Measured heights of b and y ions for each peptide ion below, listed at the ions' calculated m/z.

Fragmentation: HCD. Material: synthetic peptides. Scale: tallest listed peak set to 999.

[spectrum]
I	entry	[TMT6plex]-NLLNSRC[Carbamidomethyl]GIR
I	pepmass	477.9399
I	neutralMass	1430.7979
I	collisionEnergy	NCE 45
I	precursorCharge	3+
[175.119,549] [y1]
[253.131,10] [y4^2]
[288.203,40] [y2]
[344.213,999] [b1]
[345.224,220] [y3]
[374.698,20] [y6^2]
[431.719,20] [y7^2]
[457.297,589] [b2]
[464.282,50] [b6^2]
[505.255,200] [y4]
[544.298,20] [b7^2]
[544.803,30] [y9^2]
[570.381,140] [b3]
[572.808,30] [b8^2]
[629.350,10] [b9^2]
[684.424,60] [b4]
[771.456,30] [b5]

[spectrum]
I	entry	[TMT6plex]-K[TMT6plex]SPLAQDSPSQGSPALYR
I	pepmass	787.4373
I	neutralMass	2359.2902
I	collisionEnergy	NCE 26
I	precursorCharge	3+
[175.119,120] [y1]
[294.218,20] [b1^2]
[337.734,50] [b2^2]
[338.182,50] [y2]
[442.802,150] [b4^2]
[478.321,170] [b5^2]
[538.280,160] [y10^2]
[542.350,220] [b6^2]
[581.796,70] [y11^2]
[587.428,30] [b1]
[599.863,999] [b7^2]
[619.356,90] [y5]
[643.379,579] [b8^2]
[674.460,30] [b2]
[691.906,40] [b9^2]
[706.388,30] [y6]
[735.422,60] [b10^2]
[763.410,220] [y7]
[799.451,90] [b11^2]
[827.962,20] [b12^2]
[871.478,140] [b13^2]
[891.468,50] [y8]
[978.500,50] [y9]
[1012.065,20] [b16^2]
[1075.553,160] [y10]
[1162.585,170] [y11]
[1198.720,40] [b7]
[1277.612,40] [y12]
[1285.752,60] [b8]
[1476.708,30] [y14]

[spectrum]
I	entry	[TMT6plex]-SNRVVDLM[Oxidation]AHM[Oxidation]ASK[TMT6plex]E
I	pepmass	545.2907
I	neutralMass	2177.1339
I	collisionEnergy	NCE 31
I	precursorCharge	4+
[148.060,111] [y1]
[294.177,111] [b3^2]
[405.715,166] [y5^2]
[450.759,555] [b6^2]
[456.913,833] [b10^3]
[474.245,111] [y6^2]
[505.318,278] [y2]
[505.925,833] [b11^3]
[507.301,111] [b7^2]
[531.272,111] [y12^3]
[558.615,55] [b13^3]
[580.818,333] [b8^2]
[592.350,721] [y3]
[616.337,555] [b9^2]
[639.823,111] [y9^2]
[663.387,999] [y4]
[684.866,389] [b10^2]
[697.336,55] [y10^2]
[810.423,222] [y5]